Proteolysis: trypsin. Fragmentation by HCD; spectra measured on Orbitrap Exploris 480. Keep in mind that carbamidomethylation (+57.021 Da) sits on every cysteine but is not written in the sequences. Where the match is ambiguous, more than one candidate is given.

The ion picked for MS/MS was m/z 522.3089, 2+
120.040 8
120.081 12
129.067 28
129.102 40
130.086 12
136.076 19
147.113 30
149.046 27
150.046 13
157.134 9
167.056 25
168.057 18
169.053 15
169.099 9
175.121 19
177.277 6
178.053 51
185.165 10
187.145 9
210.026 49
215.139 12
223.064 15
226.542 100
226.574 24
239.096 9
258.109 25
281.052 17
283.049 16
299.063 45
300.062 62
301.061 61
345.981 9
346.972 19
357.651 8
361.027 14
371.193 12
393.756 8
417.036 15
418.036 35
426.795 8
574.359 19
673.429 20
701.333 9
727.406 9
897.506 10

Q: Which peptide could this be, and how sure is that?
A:
- GAELVKEVAK (99%)

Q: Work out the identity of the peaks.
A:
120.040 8 unknown
120.081 12 unknown
129.067 28 b2
129.102 40 y1-H2O
130.086 12 y1-NH3
136.076 19 unknown
147.113 30 y1
149.046 27 unknown
150.046 13 unknown
157.134 9 unknown
167.056 25 unknown
168.057 18 unknown
169.053 15 unknown
169.099 9 unknown
175.121 19 unknown
177.277 6 unknown
178.053 51 unknown
185.165 10 unknown
187.145 9 unknown
210.026 49 unknown
215.139 12 unknown
223.064 15 unknown
226.542 100 unknown
226.574 24 unknown
239.096 9 unknown
258.109 25 b3
281.052 17 unknown
283.049 16 unknown
299.063 45 unknown
300.062 62 unknown
301.061 61 unknown
345.981 9 unknown
346.972 19 unknown
357.651 8 unknown
361.027 14 unknown
371.193 12 b4
393.756 8 y7^2
417.036 15 unknown
418.036 35 unknown
426.795 8 unknown
574.359 19 y5
673.429 20 y6
701.333 9 unknown
727.406 9 b7
897.506 10 b9